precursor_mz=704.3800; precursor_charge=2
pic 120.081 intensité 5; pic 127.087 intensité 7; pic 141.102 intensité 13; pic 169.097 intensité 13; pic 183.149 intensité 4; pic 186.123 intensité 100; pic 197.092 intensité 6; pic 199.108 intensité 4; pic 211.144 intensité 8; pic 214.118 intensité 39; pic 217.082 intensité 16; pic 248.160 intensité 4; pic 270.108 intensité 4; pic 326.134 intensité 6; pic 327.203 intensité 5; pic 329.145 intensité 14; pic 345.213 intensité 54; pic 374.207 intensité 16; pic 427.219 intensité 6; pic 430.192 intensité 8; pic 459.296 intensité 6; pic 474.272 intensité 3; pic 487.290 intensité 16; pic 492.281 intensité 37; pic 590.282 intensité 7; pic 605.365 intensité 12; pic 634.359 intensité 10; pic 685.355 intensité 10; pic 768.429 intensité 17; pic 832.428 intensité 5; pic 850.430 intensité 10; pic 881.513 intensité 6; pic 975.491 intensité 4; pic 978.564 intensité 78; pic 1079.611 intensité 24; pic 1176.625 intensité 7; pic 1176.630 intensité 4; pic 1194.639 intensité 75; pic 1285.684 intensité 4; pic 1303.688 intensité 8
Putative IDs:
  NVDTPLYLFPTK	very high, 99%
Calculated mass: 1406.7446 Da
Mass error: +0.6 ppm
Matched intensity: 85%
Observed mass: 1406.745 Da
Order taken from the database: N1-V2, T11-K12
Fragment annotation:
pic 120.081 intensité 5 (F immonium); pic 127.087 intensité 7 (unknown); pic 141.102 intensité 13 (unknown); pic 169.097 intensité 13 (unknown); pic 183.149 intensité 4 (internal-PL-CO); pic 186.123 intensité 100 (a2+); pic 197.092 intensité 6 (b2-NH3+); pic 199.108 intensité 4 (internal-TP); pic 211.144 intensité 8 (internal-PL); pic 214.118 intensité 39 (b2+); pic 217.082 intensité 16 (internal-DT); pic 248.160 intensité 4 (y2+); pic 270.108 intensité 4 (unknown); pic 326.134 intensité 6 (unknown); pic 327.203 intensité 5 (y3-H2O+); pic 329.145 intensité 14 (b3+); pic 345.213 intensité 54 (y3+); pic 374.207 intensité 16 (internal-PLY); pic 427.219 intensité 6 (internal-DTPL); pic 430.192 intensité 8 (b4+); pic 459.296 intensité 6 (unknown); pic 474.272 intensité 3 (y4-H2O+); pic 487.290 intensité 16 (internal-PLYL); pic 492.281 intensité 37 (y4+); pic 590.282 intensité 7 (unknown); pic 605.365 intensité 12 (y5+); pic 634.359 intensité 10 (internal-PLYLF); pic 685.355 intensité 10 (unknown); pic 768.429 intensité 17 (y6+); pic 832.428 intensité 5 (unknown); pic 850.430 intensité 10 (unknown); pic 881.513 intensité 6 (y7+); pic 975.491 intensité 4 (unknown); pic 978.564 intensité 78 (y8+); pic 1079.611 intensité 24 (y9+); pic 1176.625 intensité 7 (unknown); pic 1176.630 intensité 4 (y10-H2O+); pic 1194.639 intensité 75 (y10+); pic 1285.684 intensité 4 (unknown); pic 1303.688 intensité 8 (unknown)

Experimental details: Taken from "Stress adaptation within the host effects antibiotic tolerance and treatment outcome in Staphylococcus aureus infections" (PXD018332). The sample under study is from Staphylococcus aureus. Sample conditions: extract: insoluble protein fraction, trypsin digest. Peptides were generated by digestion with trypsin. The mass spectrometer used for acquisition was Q Exactive.